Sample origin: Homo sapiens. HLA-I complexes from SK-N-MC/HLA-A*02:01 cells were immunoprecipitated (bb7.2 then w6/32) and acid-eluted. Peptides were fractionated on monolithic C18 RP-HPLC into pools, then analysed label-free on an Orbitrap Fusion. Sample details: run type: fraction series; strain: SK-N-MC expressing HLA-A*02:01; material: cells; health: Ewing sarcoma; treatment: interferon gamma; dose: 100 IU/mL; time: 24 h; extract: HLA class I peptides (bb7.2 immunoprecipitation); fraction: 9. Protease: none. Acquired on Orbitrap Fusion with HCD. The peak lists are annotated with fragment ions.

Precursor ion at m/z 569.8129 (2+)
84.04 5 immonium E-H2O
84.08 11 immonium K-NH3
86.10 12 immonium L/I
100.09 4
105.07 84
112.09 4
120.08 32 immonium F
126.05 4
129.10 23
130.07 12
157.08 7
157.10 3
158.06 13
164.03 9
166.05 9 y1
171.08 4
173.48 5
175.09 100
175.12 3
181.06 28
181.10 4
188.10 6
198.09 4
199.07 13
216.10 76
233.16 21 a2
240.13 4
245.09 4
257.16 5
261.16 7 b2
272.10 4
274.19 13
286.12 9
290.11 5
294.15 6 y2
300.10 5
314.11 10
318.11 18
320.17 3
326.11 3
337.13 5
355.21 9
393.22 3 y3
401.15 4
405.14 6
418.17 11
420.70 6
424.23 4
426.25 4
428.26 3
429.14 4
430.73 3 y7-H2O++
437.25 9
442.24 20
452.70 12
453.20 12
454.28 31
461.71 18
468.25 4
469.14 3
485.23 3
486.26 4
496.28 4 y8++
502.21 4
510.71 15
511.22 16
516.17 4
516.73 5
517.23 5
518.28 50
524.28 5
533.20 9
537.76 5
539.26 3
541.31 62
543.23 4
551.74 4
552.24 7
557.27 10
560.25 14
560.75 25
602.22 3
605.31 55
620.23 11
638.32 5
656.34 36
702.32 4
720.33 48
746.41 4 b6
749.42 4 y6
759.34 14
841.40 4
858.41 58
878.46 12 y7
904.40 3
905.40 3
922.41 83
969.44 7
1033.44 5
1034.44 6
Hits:
1. FLEEKVVKM[Oxidation], 90%
Elemental formula: C52H87N11O15S
Intensity explained: 10%
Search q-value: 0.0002
Protein: General transcription factor IIH subunit 1 (GTF2H1, P32780)
Species: Homo sapiens
Order not fixed by the main ion series: E4-V6